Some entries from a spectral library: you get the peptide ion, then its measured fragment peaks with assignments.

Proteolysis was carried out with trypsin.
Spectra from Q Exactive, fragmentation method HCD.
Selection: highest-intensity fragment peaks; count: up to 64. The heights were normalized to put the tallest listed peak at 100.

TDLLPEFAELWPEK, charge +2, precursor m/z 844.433
	330.166 [100%] (b3)
	1245.616 [82%] (y10)
	1144.618 [54%]
	200.139 [37%]
	217.082 [30%] (b2)
	373.208 [25%] (y3)
	228.134 [25%]
	623.311 [21%] (y10^2)
	873.417 [17%]
	1348.708 [15%]
	559.288 [15%] (y4)
	687.334 [15%] (internal PEFAEL)
	398.240 [14%]
	572.813 [13%]
	1461.794 [12%]
	227.103 [11%] (internal PE)
	443.251 [9%] (b4)
	302.171 [9%] (a3)
	1019.519 [8%] (y8)
	415.255 [8%] (a4)
	707.355 [7%]
	341.219 [7%]
	574.250 [6%] (internal PEFAE)
	806.422 [6%]
	872.453 [5%] (y7)
	672.372 [5%] (y5)
	1291.687 [5%]
	801.414 [5%] (y6)
	199.108 [4%] (internal PE-28)
	429.248 [4%]
	374.170 [4%] (internal PEF)
	919.507 [4%]
	1358.699 [4%] (y11)
	120.081 [4%] (imm F)
	138.403 [4%]
	353.218 [4%]
	147.113 [4%] (y1)
	199.180 [4%] (internal LL-28)
	1148.561 [4%] (y9)
	226.118 [3%]
	445.208 [3%] (internal PEFA)
	381.213 [3%]
	312.155 [3%] (b3-18)
	517.319 [3%]
	189.087 [3%] (a2)
	370.243 [3%]
	619.341 [3%]
	339.203 [3%]
	659.337 [3%]
	1060.583 [3%]
	155.118 [3%]
	528.287 [3%]
	701.395 [3%]
	138.515 [3%]
	127.181 [3%]
	397.245 [3%]
	679.854 [3%] (y11^2)
	285.156 [2%]
	646.348 [2%]
	500.295 [2%]
	1047.563 [2%]
	438.272 [2%]
	227.175 [2%] (internal LL)
	814.480 [2%]
Assignment confidence: very strong, 99%

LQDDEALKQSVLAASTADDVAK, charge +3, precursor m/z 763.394
	806.389 [100%] (y8)
	877.427 [99%] (y9)
	948.464 [89%] (y10)
	1061.547 [58%] (y11)
	719.358 [42%] (y7)
	242.150 [40%] (b2)
	618.310 [33%] (y6)
	1024.014 [30%] (y20^2)
	600.315 [21%]
	785.364 [20%] (b7)
	244.166 [18%]
	556.340 [18%]
	672.281 [18%] (b6)
	1227.625 [17%] (b11)
	555.775 [13%] (b10-18^2)
	547.272 [13%] (y5)
	431.139 [13%] (internal DDEA)
	225.124 [13%] (b2-17)
	432.246 [12%] (y4)
	185.129 [12%] (internal AL)
	627.391 [11%]
	317.219 [11%] (y3)
	544.226 [11%]
	443.263 [11%] (internal KQSV)
	1247.656 [11%] (y13)
	1209.607 [11%] (b11-18)
	218.150 [10%] (y2)
	564.783 [10%] (b10^2)
	752.411 [9%] (y15^2)
	1128.548 [9%] (b10)
	1015.503 [9%] (y20-17^2)
	936.450 [9%]
	357.178 [9%] (b3)
	157.133 [9%] (internal AL-28)
	930.453 [8%] (y10-18)
	591.809 [8%]
	614.316 [8%] (b11^2)
	1160.617 [8%] (y12)
	913.453 [8%]
	859.416 [8%] (y9-18)
	605.810 [8%] (b11-18^2 13C)
	571.360 [8%]
	757.374 [8%] (a7)
	556.267 [8%] (b10-17^2)
	605.307 [7%] (b11-18^2)
	591.307 [7%]
	746.334 [7%]
	683.865 [7%]
	1099.554 [7%]
	800.370 [7%]
	1023.508 [7%] (b9-18)
	1041.516 [7%] (b9)
	1110.541 [6%] (b10-18)
	1005.446 [6%]
	706.375 [6%] (b13^2)
	316.114 [6%] (internal DEA)
	1043.539 [6%] (y11-18)
	698.409 [6%]
	770.365 [6%]
	472.198 [6%]
	788.375 [6%] (y8-18)
	648.345 [6%]
	966.498 [6%] (y19^2)
	175.119 [6%]
Assignment confidence: very strong, 99%

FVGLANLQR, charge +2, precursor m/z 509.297
	86.097 [100%] (imm L/I)
	120.081 [85%] (imm F)
	72.082 [76%] (imm V)
	157.134 [50%] (internal LA-28)
	219.149 [38%] (a2)
	771.447 [37%] (y7)
	834.457 [26%]
	74.061 [25%]
	175.119 [25%] (y1)
	129.102 [24%] (internal VG-28)
	161.092 [16%]
	201.123 [16%]
	207.113 [15%]
	185.128 [14%] (internal LA)
	246.156 [14%]
	136.076 [14%]
	147.113 [13%]
	189.087 [13%]
	101.071 [13%] (imm Q)
	601.343 [11%] (y5)
	84.082 [11%]
	571.338 [11%]
	84.045 [11%] (imm Q-17)
	177.102 [11%]
	300.156 [11%]
	247.144 [10%] (b2)
	594.819 [10%]
	143.118 [10%]
	113.071 [9%]
	102.056 [9%]
	606.348 [9%]
	187.072 [9%]
	544.295 [9%]
	659.385 [9%]
	173.128 [8%]
	159.076 [8%]
	157.098 [7%] (internal VG)
	714.889 [7%]
	304.165 [7%] (b3)
	235.108 [7%]
	116.071 [7%]
	130.087 [6%]
	161.074 [6%]
	719.429 [6%]
	215.139 [6%]
	217.082 [6%]
	594.318 [6%]
	589.366 [6%]
	173.056 [5%]
	243.134 [5%]
	758.460 [5%]
	316.113 [5%]
	104.053 [5%]
	187.108 [5%]
	143.082 [5%]
	543.792 [5%]
	488.319 [5%]
	171.149 [5%]
	110.072 [5%]
	221.129 [5%]
	500.795 [5%]
	171.076 [5%]
	229.117 [5%]
	563.815 [5%]
Assignment confidence: strong, 90%

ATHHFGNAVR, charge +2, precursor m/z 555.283
	129.102 [100%]
	800.417 [75%] (y7)
	663.357 [67%] (y6)
	469.241 [64%] (y8^2)
	110.072 [55%] (imm H)
	735.327 [44%]
	400.711 [43%] (y7^2)
	214.119 [37%]
	310.151 [33%] (b3)
	953.424 [33%]
	834.395 [31%]
	516.292 [30%] (y5)
	276.101 [25%]
	175.119 [25%] (y1)
	165.069 [21%]
	375.170 [20%]
	546.280 [19%] (precursor-18^2)
	84.082 [16%]
	419.216 [16%] (a4)
	285.157 [15%] (internal NAV)
	274.130 [15%]
	754.330 [15%]
	896.404 [14%]
	292.140 [13%] (b3-18)
	634.282 [13%]
	275.125 [13%] (internal HH)
	889.425 [12%]
	825.360 [12%]
	523.250 [12%]
	96.874 [11%]
	524.242 [10%]
	289.162 [10%]
	266.126 [10%]
	447.208 [10%] (b4)
	832.403 [9%]
	173.092 [9%] (b2)
	186.124 [9%]
	248.115 [9%]
	201.088 [8%]
	240.135 [8%]
	537.737 [7%]
	451.723 [7%]
	294.148 [7%]
	761.371 [7%]
	404.186 [7%]
	519.766 [7%] (y9^2)
	311.171 [7%]
	533.233 [6%]
	528.758 [6%]
	653.284 [6%]
	101.072 [6%]
	705.342 [6%]
	538.250 [6%]
	515.751 [5%]
	259.075 [5%]
	935.435 [5%] (b9)
	147.113 [5%]
	169.098 [5%]
	104.053 [5%]
	690.330 [5%]
	775.369 [5%]
	459.269 [5%] (y4)
	594.282 [5%] (b5)
	88.935 [3%]
Assignment confidence: very strong, 99%